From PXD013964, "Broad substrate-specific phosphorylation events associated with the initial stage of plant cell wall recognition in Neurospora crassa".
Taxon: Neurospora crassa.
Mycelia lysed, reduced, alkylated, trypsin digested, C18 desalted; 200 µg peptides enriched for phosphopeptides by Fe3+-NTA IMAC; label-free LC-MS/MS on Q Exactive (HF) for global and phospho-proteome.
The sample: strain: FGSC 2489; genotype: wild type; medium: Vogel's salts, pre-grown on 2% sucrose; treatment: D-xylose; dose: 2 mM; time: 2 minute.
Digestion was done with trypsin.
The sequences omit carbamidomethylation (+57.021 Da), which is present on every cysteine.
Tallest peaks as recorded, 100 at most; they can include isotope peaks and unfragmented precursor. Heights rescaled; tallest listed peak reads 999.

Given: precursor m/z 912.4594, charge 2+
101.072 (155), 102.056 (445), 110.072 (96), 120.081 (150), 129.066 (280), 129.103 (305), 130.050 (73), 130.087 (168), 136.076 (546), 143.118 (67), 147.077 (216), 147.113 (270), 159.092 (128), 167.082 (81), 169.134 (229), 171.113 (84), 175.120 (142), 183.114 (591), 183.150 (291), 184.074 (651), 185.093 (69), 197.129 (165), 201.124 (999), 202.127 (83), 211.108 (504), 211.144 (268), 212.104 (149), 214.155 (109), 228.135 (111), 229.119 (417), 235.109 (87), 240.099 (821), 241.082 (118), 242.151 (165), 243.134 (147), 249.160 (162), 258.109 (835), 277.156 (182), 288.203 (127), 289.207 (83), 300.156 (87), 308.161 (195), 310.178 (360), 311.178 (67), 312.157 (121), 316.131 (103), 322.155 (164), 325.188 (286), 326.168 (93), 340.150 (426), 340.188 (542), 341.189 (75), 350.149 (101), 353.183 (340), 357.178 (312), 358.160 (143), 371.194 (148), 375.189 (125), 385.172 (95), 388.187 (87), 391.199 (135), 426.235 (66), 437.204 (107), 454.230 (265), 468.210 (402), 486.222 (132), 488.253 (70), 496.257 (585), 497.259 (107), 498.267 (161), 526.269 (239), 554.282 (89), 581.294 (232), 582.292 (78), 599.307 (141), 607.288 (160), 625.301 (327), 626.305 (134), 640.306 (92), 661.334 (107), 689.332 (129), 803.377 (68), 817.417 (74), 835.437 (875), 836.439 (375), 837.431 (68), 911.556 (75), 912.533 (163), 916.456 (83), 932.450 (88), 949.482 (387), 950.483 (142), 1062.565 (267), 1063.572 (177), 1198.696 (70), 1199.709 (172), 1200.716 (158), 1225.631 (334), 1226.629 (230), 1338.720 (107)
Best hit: EVEQLYLNPLEWYK (confidence 99%)
Molecular formula: C87H126N18O25 | Calculated mass: 1822.9142 Da | Mass error: -5.4 ppm | Bonds covered: 11 of 13 | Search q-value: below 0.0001
Peak annotations: 201.124 (a2) | 835.437 (y6) | 258.109 (internal EQ) | 240.099 (internal EQ-H2O) | 496.257 (y3) | 136.076 (immonium Y) | 340.188 (internal PLE) | 211.108 (b2-H2O) | 102.056 (a1) | 340.150 (b3-H2O) | 229.119 (b2) | 468.210 (b4-H2O) | 949.482 (y7) | 836.439 (y6 13C) | 310.178 (y2) | 353.183 (internal EQL-H2O) | 1225.631 (y9) | 625.301 (y4) | 357.178 (internal VEQ) | 129.103 (y1-H2O) | 183.150 (internal PL-CO) | 325.188 (internal LNP) | 147.113 (y1) | 211.144 (internal PL) | 1062.565 (y8) | 454.230 (internal NPLE) | 526.269 (internal PLEW) | 581.294 (b5-H2O) | 1226.629 (y9 13C) | 277.156 (internal LY) | 1063.572 (y8 13C) | 130.087 (y1-NH3) | 242.151 (internal QL) | 322.155 (internal WY-CO) | 249.160 (internal LY-CO) | 607.288 (y4-H2O) | 101.072 (immonium Q) | 212.104 (internal NP) | 371.194 (internal EQL) | 243.134 (internal LE) | 358.160 (b3) | 950.483 (y7 13C) | 599.307 (b5) | 391.199 (internal YLN) | 626.305 (y4 13C) | 486.222 (b4) | 689.332 (internal PLEWY) | 159.092 (immonium W) | 228.135 (internal LN) | 214.155 (internal QL-CO) | 497.259 (y3 13C) | 1338.720 (y10) | 316.131 (internal EW) | 350.149 (internal WY) | 932.450 (y7-NH3) | 202.127 (a2 13C) | 582.292 (b5-H2O 13C) | 341.189 (internal PLE 13C) | 488.253 (internal YLNP) | 311.178 (y2 13C)